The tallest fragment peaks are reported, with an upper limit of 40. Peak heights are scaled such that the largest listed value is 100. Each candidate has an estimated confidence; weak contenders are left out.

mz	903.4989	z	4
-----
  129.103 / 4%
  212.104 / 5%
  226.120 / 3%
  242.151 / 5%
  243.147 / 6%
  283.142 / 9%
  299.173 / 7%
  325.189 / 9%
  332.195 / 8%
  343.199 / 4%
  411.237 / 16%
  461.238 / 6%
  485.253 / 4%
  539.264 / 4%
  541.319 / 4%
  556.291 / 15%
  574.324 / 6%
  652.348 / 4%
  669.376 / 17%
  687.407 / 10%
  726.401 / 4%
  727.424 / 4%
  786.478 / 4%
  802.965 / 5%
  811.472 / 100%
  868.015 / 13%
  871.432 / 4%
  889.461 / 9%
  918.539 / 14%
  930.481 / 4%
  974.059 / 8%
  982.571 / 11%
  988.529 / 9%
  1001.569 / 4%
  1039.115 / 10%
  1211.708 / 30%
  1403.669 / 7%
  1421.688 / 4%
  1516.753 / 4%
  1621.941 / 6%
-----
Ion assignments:
y_3 +GQK	332.195
y_4 +E	461.238
y_5 +L	574.324
y_6 +L	687.407
y_7 +V	786.478
y_9 +SQ	1001.569
y_11 +PL	1211.708
y_13++ +NK	727.424
y_15 +PA	1621.941
y_15++	811.472
y_15+++	541.319
y_16++ +I	868.015
y_17++ +T	918.539
y_18++ +Q	982.571
y_19++ +L	1039.115
b_3 +LGQ	299.173
b_4 +W	485.253
b_5 +A	556.291
b_6 +I	669.376
b_7 +G	726.401
b_8 +Y	889.461
b_9 +V	988.529
b_14	1421.688
y_1-H2O	129.103
y_15-NH3++	802.965
y_18-NH3++	974.059
b_5-NH3	539.264
b_6-NH3	652.348
b_14-H2O	1403.669
b_15-H2O	1516.753
int(LQ)	242.151
int(NK)	243.147
int(PAN)	283.142
int(LQT-H2O)	325.189
int(LQT)	343.199
int(PANK)	411.237
Possible identities:
1) LGQWAIGYVSSDGSILQTIPANKPLSQVLLEGQK, 99%
PTMs: none; Formula: C163H264N42O50; Theoretical neutral mass: 3609.9406 Da; Source protein: E3 ubiquitin-protein ligase CBL-C (CBLC, Q9ULV8); Residues: 270-303; Protein's organism: Homo sapiens

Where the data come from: The sample material stems from Homo sapiens. Peptides were generated by digestion with trypsin. Precursor fragmentation: HCD.